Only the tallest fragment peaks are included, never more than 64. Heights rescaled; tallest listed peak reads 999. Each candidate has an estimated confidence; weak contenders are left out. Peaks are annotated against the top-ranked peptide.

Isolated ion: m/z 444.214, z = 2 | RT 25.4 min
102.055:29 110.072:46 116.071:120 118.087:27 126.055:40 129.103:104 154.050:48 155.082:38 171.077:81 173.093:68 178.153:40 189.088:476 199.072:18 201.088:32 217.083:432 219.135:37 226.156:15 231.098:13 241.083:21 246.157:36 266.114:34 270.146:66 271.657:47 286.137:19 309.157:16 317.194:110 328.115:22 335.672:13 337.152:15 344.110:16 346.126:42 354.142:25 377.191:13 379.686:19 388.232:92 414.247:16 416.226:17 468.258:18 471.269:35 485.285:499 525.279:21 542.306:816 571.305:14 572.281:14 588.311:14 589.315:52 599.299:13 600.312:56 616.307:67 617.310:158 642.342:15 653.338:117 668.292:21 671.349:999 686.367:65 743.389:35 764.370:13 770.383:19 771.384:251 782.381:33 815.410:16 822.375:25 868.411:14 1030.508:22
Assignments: 246.157 -> y2, 317.194 -> y3, 388.232 -> y4, 485.285 -> y5, 542.306 -> y6, 271.657 -> y6++, 671.349 -> y7, 217.083 -> b2, 346.126 -> b3, 468.258 -> y5-NH3, 525.279 -> y6-NH3, 653.338 -> y7-H2O, 782.381 -> y8-H2O, 199.072 -> b2-H2O, 328.115 -> b3-H2O, 189.088 -> a2, 155.082 -> int(GP), 102.055 -> imm E
Candidate: SEEGPAARA
Match confidence: 99%
Other contenders: none
Chemical formula: C35H58N12O15
Source protein: Protein scribble homolog (SCRIB, Q14160)
Protein positions: 764-772

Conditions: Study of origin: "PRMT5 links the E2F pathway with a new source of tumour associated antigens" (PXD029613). Origin (species): Homo sapiens. Conditions of this sample: strain: HCT116; material: colon cancer cells. Keep in mind that nobody digested this sample with a protease before measuring it. Instrument of acquisition: Orbitrap Fusion Lumos.